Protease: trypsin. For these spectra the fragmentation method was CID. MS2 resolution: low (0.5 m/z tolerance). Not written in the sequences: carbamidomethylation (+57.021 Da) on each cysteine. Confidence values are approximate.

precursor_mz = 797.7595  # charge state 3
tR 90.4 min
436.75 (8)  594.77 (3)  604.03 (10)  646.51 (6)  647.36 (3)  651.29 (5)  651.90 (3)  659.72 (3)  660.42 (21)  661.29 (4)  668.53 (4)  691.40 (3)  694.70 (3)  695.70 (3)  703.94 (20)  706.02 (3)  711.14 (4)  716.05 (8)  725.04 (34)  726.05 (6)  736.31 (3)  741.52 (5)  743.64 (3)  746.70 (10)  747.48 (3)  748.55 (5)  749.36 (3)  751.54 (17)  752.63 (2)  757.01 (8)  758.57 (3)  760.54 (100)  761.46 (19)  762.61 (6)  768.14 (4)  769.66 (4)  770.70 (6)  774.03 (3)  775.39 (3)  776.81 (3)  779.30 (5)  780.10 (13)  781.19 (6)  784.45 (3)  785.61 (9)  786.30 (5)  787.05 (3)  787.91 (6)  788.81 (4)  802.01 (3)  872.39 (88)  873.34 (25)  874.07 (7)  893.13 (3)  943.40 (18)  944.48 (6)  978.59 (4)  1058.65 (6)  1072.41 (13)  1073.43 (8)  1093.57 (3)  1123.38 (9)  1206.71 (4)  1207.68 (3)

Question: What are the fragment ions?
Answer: y7 (775.39) | y8 (872.39) | y9 (943.40) | y10 (1072.41) | b9 (978.59) | b10 (1093.57) | b11 (1206.71) | b11++ (604.03) | b13++ (725.04) | b14++ (760.54) | b20++ (1058.65) | b21++ (1123.38) | b14-H2O++ (751.54) | y6 or b12++ (660.42) | y8 13C (873.34) | y9 13C (944.48) | y10 13C (1073.43) | b11 13C (1207.68)

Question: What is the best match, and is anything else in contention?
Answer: ASETIHLLLDLLEAPDPSSLEK
Probability: 99%
Alternatives: none close

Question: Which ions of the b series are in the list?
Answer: b9, b10, b11, b13, b14, b20 and b21.